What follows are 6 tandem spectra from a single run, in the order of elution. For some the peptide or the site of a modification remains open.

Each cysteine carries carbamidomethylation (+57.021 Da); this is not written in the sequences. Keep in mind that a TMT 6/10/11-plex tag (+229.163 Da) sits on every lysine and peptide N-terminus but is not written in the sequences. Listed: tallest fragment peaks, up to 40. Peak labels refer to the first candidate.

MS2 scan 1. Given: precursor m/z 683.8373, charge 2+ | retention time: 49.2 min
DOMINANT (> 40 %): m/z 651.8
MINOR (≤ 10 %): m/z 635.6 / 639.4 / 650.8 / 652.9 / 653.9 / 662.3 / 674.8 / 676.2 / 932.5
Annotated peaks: prec-H2O++ = 674.8
Likeliest peptide: EVCSM(ox)SGVPR
Estimated probability: 0.60
Other possibilities: none of these (0.40)
Neutral mass: 1365.660 Da

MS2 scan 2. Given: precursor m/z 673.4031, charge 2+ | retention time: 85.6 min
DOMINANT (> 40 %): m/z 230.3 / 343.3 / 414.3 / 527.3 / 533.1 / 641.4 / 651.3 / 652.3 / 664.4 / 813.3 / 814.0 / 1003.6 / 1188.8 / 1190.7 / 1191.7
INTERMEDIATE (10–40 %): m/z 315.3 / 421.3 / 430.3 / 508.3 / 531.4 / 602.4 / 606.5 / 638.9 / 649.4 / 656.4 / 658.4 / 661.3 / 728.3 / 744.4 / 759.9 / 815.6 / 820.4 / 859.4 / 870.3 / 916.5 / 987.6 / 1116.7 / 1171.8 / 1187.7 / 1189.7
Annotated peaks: y7 = 744.4, y8 +A = 815.6, y9 +T = 916.5, y10 +S = 1003.6, b1 +L = 343.3, b2 +S = 430.3, b3 +T = 531.4, b4 +A = 602.4, b7 +GSL = 859.4, b8 +Q = 987.6, b10 +IA = 1171.8, b5-H2O = 641.4, b6-H2O = 728.3, a1 = 315.3, prec-H2O++ = 664.4
Likeliest peptide: LSTAGSLQIAR
Estimated probability: 0.95
Other possibilities: none in contention
Modified residues: only the fixed ones
Formula: C55[13C]4H105N16[15N]O18
Calculated mass: 1344.7928 Da
Neutral mass: 1344.792 Da

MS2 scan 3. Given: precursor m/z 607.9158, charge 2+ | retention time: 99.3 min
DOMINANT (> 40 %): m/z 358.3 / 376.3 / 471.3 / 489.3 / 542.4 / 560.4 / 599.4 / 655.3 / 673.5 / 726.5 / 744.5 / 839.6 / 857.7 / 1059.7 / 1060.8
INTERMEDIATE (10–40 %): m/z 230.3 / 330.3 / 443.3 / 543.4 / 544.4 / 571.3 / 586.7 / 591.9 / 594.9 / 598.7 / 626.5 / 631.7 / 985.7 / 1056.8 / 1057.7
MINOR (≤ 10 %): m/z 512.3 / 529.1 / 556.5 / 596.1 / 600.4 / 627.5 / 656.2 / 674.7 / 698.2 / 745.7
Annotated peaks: y1 +K = 376.3, y2 +I = 489.3, y3 +A = 560.4, y5 +IA = 744.5, y6 +L = 857.7, b1 +Q = 358.3, b2 +L = 471.3, b4 +IA = 655.3, b5 +A = 726.5, b6 +I = 839.6, y3-H2O = 542.4, a1 = 330.3, a2 = 443.3, a3 = 556.5, prec-H2O++ = 598.7, y3-H2O iso1 = 543.4, b4 iso1 = 656.2, y5 iso1 = 745.7
Likeliest peptide: QLIAAIK
Estimated probability: 0.90
Other possibilities: none in contention
Modified residues: only the fixed ones
Formula: C51[13C]8H105N11[15N]2O13
Calculated mass: 1213.8164 Da
Neutral mass: 1213.817 Da

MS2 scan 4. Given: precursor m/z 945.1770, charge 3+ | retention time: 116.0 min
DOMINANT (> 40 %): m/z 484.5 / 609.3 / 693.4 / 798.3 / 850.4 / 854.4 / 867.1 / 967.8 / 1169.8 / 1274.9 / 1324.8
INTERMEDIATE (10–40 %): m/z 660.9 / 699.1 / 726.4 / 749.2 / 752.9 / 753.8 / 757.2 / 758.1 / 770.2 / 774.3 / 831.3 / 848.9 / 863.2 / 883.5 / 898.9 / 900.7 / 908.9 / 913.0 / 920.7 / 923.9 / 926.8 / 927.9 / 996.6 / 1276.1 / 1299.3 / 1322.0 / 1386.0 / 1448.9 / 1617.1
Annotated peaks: y10++ = 609.3, y12 +PA = 1386.0, y12++ = 693.4, y13++ +Q = 757.2, y14++ +F = 831.3, b10++ = 660.9, b11 +Q = 1448.9, b13 +PA = 1617.1
Likeliest peptide: LAVTTTNENFQPAPAADGPVAYK
Estimated probability: 0.45
Other possibilities: none of these (0.55)
Neutral mass: 2832.509 Da

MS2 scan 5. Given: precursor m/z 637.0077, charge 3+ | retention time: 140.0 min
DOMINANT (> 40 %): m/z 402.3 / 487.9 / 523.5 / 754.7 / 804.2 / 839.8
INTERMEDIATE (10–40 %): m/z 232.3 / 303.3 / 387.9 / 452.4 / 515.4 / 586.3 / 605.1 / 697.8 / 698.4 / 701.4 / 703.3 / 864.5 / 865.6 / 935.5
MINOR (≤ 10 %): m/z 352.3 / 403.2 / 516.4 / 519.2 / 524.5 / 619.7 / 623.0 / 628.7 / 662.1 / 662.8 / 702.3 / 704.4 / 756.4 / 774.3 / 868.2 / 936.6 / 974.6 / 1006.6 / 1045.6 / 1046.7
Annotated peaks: none
Likeliest peptide: unknown
Neutral mass: 1908.001 Da

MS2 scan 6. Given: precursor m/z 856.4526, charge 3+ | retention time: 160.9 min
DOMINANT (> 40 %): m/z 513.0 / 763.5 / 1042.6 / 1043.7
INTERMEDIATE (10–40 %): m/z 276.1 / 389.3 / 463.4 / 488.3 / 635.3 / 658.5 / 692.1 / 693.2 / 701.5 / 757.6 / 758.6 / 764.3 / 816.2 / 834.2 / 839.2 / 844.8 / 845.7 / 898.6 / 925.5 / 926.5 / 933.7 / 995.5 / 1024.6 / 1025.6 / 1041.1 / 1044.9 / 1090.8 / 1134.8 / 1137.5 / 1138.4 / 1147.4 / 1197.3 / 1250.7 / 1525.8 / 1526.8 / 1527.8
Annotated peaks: y2 +TR = 276.1, y3 +L = 389.3, y4 +V = 488.3, y9 = 995.5, y13 = 1525.8, y13++ = 763.5, b4 = 658.5, b5 +V = 757.6, b8 +VSV = 1042.6, b20++ = 1197.3, b7-H2O = 925.5, b8-H2O = 1024.6, y5 or y11++ = 635.3, b5 iso1 = 758.6, b7-H2O iso1 = 926.5, b8-H2O iso1 = 1025.6, b8 iso1 = 1043.7, y13 iso1 = 1526.8
Likeliest peptide: ILSDVVSVPCSWSSEGFVLTR
Estimated probability: 0.90
Other possibilities: none in contention
Modified residues: only the fixed ones
Formula: C112[13C]4H184N27[15N]O35S
Calculated mass: 2566.3304 Da
Neutral mass: 2566.336 Da

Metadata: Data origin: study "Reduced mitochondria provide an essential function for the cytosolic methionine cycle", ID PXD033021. Material from Paratrimastix pyriformis was analysed. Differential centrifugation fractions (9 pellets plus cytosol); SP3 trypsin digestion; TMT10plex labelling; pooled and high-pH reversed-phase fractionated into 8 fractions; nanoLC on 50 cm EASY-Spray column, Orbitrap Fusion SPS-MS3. The sample: material: cells; tmt channels: differential centrifugation subcellular fractions (LOPIT). The protein sample was treated with trypsin for digestion. The peptide ions were fragmented by CID; the mass spectrometer was Orbitrap Fusion. Low-resolution MS/MS; allow 0.5 m/z on fragment masses.